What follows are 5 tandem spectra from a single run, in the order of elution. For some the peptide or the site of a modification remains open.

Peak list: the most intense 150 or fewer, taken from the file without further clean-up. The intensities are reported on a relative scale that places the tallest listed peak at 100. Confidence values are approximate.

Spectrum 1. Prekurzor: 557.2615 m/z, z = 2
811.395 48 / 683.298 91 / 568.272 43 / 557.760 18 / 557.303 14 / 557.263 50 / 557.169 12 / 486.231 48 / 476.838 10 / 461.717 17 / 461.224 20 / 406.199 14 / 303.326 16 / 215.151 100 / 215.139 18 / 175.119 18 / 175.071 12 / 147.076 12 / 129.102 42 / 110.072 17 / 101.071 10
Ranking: {"SSQKDYTER": "95%"}
Theoretical neutral mass: 1112.5098 Da; Intensity explained: 56%
What each peak is: 683.298 = y5 | 557.263 = p++ | 811.395 = y6 | 568.272 = y4 | 461.224 = y7-H2O++ | 557.760 = p++ isotope | 175.119 = y1 | 461.717 = y7-NH3++ | 406.199 = y6++ | 147.076 = a2 | 175.071 = b2 | 101.071 = Q immonium

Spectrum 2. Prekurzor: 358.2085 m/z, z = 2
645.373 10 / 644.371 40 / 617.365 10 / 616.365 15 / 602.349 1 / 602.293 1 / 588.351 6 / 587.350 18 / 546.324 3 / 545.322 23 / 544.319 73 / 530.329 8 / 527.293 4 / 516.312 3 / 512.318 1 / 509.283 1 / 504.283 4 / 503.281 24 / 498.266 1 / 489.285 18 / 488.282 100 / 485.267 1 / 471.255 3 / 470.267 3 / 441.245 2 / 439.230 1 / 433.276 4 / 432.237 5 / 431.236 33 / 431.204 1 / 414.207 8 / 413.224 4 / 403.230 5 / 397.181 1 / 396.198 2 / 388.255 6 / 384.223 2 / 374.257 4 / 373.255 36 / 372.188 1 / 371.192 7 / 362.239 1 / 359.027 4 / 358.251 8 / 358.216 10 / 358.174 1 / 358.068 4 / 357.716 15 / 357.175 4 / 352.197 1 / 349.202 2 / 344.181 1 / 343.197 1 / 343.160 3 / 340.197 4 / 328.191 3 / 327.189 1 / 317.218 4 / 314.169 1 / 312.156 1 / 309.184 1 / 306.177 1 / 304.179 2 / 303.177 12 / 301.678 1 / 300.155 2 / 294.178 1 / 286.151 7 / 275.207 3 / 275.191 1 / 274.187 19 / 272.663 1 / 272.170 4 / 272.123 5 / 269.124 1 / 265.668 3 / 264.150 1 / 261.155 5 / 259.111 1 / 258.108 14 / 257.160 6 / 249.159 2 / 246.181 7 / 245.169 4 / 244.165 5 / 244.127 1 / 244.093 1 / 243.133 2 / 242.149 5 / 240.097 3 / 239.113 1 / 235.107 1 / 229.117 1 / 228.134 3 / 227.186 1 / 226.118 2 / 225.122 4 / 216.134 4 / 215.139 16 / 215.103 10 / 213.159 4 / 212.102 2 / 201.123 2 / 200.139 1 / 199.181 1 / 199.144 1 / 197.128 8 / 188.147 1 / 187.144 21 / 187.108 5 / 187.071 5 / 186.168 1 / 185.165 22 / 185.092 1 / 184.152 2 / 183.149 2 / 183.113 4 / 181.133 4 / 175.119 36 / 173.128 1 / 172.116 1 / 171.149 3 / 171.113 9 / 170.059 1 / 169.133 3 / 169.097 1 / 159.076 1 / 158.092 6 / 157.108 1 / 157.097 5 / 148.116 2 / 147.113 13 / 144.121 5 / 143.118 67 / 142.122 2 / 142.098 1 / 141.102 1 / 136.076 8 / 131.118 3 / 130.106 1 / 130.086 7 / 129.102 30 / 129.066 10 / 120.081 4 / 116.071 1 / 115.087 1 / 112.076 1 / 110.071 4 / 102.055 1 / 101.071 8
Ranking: {"AGVDVVR": "90%"}
Theoretical neutral mass: 714.4024 Da; Intensity explained: 33%
What each peak is: 488.282 = y4 | 644.371 = y6 | 175.119 = y1 | 373.255 = y3 | 274.187 = y2 | 489.285 = y4 isotope | 587.350 = y5 | 645.373 = y6 isotope | 129.066 = b2 | 101.071 = a2 | 371.192 = internal-GVDV | 158.092 = y1-NH3 | 257.160 = y2-NH3 | 588.351 = y5 isotope | 272.123 = internal-GVD | 374.257 = y3 isotope | 343.160 = b4 | 471.255 = y4-NH3 | 228.134 = b3 | 470.267 = y4-H2O | 349.202 = p-H2O++ | 314.169 = internal-VDV | 275.191 = y2 isotope | 157.108 = y1-H2O | 294.178 = y5++ | 200.139 = a3

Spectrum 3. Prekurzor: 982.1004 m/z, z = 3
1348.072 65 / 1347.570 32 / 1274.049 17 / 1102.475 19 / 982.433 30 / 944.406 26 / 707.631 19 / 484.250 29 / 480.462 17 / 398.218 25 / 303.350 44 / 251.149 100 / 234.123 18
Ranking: {"IHC[+57.0215]GC[+57.0215]IASASAYTLM[+15.9949]DAGGIEC[+57.0215]LAC[+57.0215]AR": "60%"}
What each peak is: 251.149 = b2 | 1348.072 = y25++ isotope | 1347.570 = y25++ | 944.406 = y17++ | 1102.475 = y21++

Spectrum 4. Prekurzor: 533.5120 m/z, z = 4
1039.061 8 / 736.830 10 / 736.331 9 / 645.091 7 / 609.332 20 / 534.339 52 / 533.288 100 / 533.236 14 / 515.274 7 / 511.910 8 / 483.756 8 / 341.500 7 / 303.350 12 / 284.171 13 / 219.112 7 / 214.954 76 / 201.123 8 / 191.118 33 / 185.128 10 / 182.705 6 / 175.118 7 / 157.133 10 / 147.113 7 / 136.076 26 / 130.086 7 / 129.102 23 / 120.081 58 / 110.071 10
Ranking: not identified

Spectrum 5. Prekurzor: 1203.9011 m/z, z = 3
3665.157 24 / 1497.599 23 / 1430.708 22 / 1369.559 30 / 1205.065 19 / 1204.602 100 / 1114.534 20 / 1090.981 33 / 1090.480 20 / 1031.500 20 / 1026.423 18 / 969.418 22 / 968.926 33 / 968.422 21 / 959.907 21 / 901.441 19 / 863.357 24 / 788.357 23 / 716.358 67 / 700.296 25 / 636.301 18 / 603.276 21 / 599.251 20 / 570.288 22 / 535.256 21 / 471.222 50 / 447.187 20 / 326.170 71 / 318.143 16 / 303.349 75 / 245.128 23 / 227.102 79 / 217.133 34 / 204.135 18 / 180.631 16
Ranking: no peptide assigned

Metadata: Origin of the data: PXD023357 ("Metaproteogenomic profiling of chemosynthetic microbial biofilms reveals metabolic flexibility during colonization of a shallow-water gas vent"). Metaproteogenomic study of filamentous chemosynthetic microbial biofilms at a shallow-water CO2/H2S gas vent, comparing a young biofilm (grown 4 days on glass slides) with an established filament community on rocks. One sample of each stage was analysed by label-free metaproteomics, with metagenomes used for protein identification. The sample: organism: microbial mat metagenome (Epsilon- and Gammaproteobacteria); material: filamentous microbial biofilm; setting: shallow-water marine gas vent, about 3 m depth; extract: total protein, Laemmli buffer and urea, in-gel trypsin digest; method: label-free nanoLC-MS/MS, C18, Q Exactive HF, data-dependent acquisition. Proteolysis: trypsin.